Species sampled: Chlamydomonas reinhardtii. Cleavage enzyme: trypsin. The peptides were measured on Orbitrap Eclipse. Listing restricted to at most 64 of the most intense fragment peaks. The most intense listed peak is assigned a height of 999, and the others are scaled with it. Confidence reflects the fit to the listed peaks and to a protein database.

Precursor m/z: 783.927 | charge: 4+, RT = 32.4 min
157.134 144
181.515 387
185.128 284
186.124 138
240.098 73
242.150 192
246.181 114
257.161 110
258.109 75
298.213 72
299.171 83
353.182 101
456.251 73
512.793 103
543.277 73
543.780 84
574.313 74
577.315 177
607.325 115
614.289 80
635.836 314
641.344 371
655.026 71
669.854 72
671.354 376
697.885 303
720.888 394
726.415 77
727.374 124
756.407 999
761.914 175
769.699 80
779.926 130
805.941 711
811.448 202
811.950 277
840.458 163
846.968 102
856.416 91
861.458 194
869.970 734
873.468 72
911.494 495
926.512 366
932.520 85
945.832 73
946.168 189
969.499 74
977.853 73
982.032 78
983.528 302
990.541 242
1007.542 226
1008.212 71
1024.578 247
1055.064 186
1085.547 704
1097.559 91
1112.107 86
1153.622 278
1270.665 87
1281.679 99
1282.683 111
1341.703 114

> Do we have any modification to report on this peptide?
Negative.

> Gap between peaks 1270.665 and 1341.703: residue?
The gap is 71.038, which matches alanine (A), residue mass 71.037.

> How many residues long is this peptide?
32 residues in total.

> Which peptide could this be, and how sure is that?
* LALGGKADGGALEQLQVAVAGKPDQAALDEVK, probability 99%

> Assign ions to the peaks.
a2 = 157.134; b2 = 185.128; internal GK = 186.124; internal EQ-H2O = 240.098; internal QL = 242.150; y2 = 246.181; internal GKA = 257.161; internal EQ = 258.109; b3 = 298.213; internal QVA = 299.171; b11^2+ = 456.251; b12^2+ = 512.793; y10^2+ = 543.277; y10^2+ isotope = 543.780; b13^2+ = 577.315; y11^2+ = 607.325; y12^2+ = 635.836; b14^2+ = 641.344; y13^2+ = 671.354; b15^2+ = 697.885; y14^2+ = 720.888; b8 = 726.415; y15^2+ = 756.407; b16^2+ = 761.914; y16^2+ = 805.941; b17^2+ = 811.448; b17^2+ isotope = 811.950; b10 = 840.458; b18^2+ = 846.968; y17-NH3^2+ = 861.458; y17^2+ = 869.970; y8 = 873.468; b11 = 911.494; y18^2+ = 926.512; y29^3+ = 945.832; y29^3+ isotope = 946.168; y19-NH3^2+ = 982.032; y30^3+ = 983.528; y19^2+ = 990.541; b12 = 1024.578; y20^2+ = 1055.064; y10 = 1085.547; b13 = 1153.622; y12 = 1270.665; b14 = 1281.679; b14 isotope = 1282.683; y13 = 1341.703

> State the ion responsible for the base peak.
Peak m/z 756.407 -> y15^2+: the last 15 residues (AVAGKPDQAALDEVK), charge 2+.

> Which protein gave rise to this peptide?
Uncharacterized protein (CHLRE_03g161550v5, A8IFZ1), residues 581 to 612.

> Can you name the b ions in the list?
b2, b3, b8, b10, b11, b12, b13, b14, b15, b16, b17 and b18.